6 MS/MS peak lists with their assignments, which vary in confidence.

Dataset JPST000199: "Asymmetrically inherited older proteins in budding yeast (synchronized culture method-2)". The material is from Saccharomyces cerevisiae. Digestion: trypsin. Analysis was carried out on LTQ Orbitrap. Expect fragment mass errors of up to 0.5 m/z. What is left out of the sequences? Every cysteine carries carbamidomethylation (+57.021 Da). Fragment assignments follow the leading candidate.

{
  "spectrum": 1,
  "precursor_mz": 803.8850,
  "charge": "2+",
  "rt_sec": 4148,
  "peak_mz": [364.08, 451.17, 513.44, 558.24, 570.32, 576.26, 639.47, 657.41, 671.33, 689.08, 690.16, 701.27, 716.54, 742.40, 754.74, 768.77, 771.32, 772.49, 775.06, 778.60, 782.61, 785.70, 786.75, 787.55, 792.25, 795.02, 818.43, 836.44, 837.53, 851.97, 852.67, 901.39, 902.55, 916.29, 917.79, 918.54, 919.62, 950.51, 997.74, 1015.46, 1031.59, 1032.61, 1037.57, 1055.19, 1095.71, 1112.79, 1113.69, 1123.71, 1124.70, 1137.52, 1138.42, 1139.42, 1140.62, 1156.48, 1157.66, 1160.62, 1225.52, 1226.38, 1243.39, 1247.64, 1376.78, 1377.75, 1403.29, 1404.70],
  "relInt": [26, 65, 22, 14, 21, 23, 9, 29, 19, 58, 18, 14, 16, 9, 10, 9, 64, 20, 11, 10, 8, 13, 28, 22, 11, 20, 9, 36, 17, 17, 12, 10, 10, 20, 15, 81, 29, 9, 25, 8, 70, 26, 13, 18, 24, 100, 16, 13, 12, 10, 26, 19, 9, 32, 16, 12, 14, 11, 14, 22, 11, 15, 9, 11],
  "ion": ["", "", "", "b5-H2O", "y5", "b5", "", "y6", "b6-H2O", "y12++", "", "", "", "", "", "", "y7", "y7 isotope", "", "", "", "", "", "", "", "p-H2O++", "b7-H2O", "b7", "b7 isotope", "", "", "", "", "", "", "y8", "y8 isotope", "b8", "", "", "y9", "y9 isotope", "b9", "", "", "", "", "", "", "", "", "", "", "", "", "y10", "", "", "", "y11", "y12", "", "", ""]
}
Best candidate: MVESEIFNSLSCGK[Label:13C(6)] [99%]
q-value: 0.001
Organism: Saccharomyces cerevisiae
Measured neutral mass: 1605.755 Da

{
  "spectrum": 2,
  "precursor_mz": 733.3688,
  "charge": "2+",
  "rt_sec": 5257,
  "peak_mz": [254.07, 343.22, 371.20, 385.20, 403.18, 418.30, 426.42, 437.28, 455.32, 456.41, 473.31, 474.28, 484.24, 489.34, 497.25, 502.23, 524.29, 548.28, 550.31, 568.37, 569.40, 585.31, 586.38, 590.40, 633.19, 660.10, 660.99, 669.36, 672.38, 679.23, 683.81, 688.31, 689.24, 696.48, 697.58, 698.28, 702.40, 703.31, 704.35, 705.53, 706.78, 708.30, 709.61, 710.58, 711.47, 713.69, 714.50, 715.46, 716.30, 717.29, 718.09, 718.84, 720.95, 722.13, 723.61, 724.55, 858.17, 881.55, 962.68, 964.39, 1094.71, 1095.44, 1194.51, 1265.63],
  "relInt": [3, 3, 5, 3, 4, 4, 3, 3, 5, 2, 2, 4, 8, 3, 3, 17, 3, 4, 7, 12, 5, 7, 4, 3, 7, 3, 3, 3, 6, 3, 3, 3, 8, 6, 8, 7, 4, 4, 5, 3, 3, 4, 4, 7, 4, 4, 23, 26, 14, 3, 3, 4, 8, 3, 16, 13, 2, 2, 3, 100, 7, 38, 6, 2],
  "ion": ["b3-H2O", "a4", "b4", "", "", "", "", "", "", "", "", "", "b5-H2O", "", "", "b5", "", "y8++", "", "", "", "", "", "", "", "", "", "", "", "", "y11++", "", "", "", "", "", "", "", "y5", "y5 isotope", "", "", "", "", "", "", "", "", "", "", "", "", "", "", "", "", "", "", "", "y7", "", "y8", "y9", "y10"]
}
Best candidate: VTAVMPYLCYSR[Label:13C(6)] [99%]
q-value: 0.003
Organism: Saccharomyces cerevisiae
Measured neutral mass: 1464.723 Da

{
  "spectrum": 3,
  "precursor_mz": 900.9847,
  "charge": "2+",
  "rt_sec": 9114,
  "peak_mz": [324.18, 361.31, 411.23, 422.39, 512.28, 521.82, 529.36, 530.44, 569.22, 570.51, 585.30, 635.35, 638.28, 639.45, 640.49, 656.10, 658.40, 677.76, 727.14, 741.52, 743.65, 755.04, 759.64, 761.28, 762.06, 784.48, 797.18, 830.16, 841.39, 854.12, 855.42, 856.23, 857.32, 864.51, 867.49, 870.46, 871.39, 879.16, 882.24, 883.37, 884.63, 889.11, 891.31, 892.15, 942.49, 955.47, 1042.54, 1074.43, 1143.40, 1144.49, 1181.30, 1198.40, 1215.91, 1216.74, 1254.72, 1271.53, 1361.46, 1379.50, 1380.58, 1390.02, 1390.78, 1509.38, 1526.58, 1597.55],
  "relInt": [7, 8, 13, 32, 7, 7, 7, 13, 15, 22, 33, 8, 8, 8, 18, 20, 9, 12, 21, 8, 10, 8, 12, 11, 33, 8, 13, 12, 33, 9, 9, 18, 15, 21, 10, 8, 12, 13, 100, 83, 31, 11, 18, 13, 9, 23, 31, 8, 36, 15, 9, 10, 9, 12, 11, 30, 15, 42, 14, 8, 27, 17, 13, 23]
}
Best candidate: unidentified
Measured neutral mass: 1799.955 Da

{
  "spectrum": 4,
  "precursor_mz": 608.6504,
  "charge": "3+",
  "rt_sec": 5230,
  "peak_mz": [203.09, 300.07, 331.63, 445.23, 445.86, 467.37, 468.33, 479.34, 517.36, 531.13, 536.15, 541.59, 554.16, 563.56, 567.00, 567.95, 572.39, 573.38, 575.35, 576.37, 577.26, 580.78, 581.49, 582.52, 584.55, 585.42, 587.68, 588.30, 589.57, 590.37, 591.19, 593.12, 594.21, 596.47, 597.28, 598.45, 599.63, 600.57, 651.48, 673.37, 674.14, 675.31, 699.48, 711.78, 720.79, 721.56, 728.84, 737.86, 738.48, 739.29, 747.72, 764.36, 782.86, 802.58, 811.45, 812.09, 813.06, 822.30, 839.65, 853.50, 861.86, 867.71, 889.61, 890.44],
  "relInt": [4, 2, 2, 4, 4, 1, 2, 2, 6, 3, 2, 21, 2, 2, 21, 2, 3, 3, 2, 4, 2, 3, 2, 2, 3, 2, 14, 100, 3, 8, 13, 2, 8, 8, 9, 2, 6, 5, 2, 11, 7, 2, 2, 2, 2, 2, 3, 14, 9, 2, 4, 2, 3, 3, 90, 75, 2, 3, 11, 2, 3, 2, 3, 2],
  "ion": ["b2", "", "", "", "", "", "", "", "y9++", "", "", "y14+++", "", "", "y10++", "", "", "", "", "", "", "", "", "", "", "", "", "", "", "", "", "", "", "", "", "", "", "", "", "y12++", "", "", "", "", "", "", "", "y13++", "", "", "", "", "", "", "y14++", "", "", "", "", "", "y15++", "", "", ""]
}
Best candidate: TTFENVVTNLTGHTQR[Label:13C(6)] [99%]
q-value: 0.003
Organism: Saccharomyces cerevisiae
Measured neutral mass: 1822.929 Da

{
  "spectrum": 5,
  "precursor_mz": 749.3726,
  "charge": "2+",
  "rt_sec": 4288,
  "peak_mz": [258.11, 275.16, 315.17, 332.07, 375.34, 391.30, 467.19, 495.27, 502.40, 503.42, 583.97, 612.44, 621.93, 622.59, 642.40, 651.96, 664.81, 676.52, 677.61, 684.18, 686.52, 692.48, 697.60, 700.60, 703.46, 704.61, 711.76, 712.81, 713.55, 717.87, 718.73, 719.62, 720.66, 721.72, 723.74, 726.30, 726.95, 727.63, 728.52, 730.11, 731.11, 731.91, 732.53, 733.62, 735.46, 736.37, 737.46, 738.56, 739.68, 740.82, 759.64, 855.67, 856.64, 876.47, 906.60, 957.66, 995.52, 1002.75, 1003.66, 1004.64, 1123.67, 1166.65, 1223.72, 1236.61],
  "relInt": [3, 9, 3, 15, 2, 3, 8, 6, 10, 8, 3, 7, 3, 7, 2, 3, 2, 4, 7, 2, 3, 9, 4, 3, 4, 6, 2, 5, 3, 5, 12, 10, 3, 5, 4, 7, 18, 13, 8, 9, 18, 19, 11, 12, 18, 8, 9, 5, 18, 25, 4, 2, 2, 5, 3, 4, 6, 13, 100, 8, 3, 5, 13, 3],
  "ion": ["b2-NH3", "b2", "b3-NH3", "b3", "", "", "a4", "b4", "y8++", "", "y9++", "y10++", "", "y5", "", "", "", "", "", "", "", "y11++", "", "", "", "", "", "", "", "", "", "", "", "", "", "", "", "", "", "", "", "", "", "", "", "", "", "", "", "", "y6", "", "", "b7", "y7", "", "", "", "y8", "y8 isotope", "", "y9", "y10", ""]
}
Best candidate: NCGYPFHLQISR[Label:13C(6)] [99%]
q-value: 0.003
Organism: Saccharomyces cerevisiae
Measured neutral mass: 1496.731 Da

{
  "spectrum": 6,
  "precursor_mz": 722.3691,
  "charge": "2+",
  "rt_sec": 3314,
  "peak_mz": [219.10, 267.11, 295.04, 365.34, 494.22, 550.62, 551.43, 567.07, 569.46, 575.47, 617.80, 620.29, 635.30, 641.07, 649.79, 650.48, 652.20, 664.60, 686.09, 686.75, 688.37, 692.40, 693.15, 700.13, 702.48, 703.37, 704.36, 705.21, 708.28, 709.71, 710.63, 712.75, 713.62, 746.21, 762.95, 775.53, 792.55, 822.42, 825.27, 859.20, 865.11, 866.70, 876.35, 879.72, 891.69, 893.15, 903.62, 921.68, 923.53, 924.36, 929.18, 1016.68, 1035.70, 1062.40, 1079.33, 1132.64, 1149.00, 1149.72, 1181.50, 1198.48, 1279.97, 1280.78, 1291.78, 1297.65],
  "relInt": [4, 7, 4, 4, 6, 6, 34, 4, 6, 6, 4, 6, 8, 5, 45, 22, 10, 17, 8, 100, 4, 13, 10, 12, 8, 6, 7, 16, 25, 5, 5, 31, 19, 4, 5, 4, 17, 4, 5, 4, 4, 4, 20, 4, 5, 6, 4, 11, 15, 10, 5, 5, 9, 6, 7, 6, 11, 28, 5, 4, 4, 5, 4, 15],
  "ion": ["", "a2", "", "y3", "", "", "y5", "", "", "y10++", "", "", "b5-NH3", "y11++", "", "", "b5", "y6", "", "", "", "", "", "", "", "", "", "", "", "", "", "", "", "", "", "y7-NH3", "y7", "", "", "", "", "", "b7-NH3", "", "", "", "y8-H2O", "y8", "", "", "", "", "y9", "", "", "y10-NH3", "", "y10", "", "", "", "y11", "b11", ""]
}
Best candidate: YMNNEQIGELVK[Label:13C(6)] [99%]
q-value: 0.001
Organism: Saccharomyces cerevisiae
Measured neutral mass: 1442.724 Da